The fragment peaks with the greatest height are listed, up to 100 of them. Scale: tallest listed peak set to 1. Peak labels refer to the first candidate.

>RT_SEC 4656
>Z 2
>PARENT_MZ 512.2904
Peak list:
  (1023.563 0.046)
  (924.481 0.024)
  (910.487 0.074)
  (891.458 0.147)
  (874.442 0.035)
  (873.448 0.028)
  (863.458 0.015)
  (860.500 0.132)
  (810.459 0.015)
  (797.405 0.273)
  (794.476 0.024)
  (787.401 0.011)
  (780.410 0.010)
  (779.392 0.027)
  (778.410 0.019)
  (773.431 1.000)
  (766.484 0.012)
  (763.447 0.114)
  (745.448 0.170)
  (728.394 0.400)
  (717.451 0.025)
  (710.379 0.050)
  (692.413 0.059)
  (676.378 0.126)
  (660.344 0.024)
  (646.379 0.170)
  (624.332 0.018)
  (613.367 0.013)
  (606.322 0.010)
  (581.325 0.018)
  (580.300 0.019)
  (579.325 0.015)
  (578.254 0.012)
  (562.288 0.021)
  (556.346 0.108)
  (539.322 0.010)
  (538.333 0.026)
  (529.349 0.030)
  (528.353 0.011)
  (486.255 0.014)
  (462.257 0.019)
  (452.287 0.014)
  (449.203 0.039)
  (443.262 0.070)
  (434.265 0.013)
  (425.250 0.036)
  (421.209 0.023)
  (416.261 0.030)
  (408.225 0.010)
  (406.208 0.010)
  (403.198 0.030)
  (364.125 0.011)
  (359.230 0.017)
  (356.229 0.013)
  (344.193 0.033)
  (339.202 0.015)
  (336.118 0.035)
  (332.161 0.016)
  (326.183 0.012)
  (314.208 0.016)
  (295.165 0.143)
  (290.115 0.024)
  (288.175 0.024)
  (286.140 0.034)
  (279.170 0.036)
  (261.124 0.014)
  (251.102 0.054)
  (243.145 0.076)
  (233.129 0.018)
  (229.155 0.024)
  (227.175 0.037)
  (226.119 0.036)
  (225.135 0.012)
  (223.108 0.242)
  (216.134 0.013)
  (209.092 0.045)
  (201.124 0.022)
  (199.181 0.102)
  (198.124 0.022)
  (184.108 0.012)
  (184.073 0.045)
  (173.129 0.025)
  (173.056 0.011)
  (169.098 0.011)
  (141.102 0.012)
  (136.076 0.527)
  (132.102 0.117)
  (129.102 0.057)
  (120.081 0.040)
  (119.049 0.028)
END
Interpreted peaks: {"132.10": "y_1+", "434.27": "y_4+", "581.33": "y_5+", "710.38": "y_6+", "797.41": "y_7+", "910.49": "y_8+", "227.18": "b_2+", "314.21": "b_3+", "779.39": "y_7-H2O+", "199.18": "a_2+", "120.08": "imm F"}
Rank 1: ILSEFSSKL (probable); else IISEYKSAI (unlikely)
The evidence is split between these peptides.
Modifications: none | Elemental formula: C47H78N10O15 | Calculated monoisotopic mass: 1022.5648 Da | Error: +1.4 ppm | Intensity explained: 13% | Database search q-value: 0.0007 | Protein: Cohesin subunit SA-2 (STAG2, Q8N3U4) | Protein's organism: Homo sapiens | Stretches of unproven order: S6-K8
Another precursor seems to contribute: NKTVIGDYL (2+, m/z 511.78): b_2+ 243.15, y_2+ 295.17, b_3+ 344.19, b_4+ 443.26, b_5+ 556.35, y_5+ 580.30, b_6+ 613.37, b_7+ 728.39, y_7+ 780.41, b_8+ 891.46

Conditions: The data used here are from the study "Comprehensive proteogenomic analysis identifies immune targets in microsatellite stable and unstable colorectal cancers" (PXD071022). Sample source (organism): Homo sapiens. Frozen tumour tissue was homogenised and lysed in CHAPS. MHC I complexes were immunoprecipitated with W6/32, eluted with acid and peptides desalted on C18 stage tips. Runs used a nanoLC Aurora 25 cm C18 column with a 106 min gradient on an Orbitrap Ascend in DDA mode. Sample conditions: material: primary tumor tissue (colon); clinical group: colorectal adenocarcinoma; extract: HLA class I peptides (W6/32 immunoprecipitation). Sample preparation did not include digestion with a protease. MS used: Orbitrap Ascend.